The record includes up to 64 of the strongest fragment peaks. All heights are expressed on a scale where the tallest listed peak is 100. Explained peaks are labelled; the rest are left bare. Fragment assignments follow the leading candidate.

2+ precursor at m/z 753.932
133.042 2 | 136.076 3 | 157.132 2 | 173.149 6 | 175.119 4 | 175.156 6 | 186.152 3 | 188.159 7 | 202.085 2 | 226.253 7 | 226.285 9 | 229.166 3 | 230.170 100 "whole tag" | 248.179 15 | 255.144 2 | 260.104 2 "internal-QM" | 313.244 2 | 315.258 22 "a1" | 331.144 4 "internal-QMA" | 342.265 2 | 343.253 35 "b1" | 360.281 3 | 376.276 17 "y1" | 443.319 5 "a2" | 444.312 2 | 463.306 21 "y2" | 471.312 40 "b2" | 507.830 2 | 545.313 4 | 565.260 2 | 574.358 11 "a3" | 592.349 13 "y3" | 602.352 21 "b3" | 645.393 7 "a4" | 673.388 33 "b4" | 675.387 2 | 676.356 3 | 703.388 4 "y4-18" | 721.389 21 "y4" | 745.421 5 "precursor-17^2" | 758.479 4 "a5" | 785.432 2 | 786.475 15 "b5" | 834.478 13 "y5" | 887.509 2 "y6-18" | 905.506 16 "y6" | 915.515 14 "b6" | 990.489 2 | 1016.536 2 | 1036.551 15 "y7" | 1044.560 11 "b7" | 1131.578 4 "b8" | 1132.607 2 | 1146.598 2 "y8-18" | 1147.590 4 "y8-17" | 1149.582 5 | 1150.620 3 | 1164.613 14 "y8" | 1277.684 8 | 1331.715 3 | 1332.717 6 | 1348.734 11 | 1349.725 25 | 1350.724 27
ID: [TMT6plex]-LQMAIEESK[TMT6plex] (high)
Modified residues: a TMT 6/10/11-plex tag on the N-terminus and a TMT 6/10/11-plex tag on K9
Monoisotopic mass: 1505.8529 Da
Matched intensity: 71%
Bond coverage: 8 of 8
Protein: Epsin-1 (EPN1, Q9Y6I3)
Protein's organism: Homo sapiens
Observed mass: 1505.849 Da
Residues whose order the peaks leave open: none

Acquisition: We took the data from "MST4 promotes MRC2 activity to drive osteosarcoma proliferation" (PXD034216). Sampled organism(s): Homo sapiens. Recorded for this sample: strain: SaOS-2; material: osteosarcoma cells; tmt mix: MST4 overexpression and empty vector control, three replicates each. Proteins were cut into peptides with trypsin. Instrument used: Orbitrap Fusion. Fragmentation used: HCD.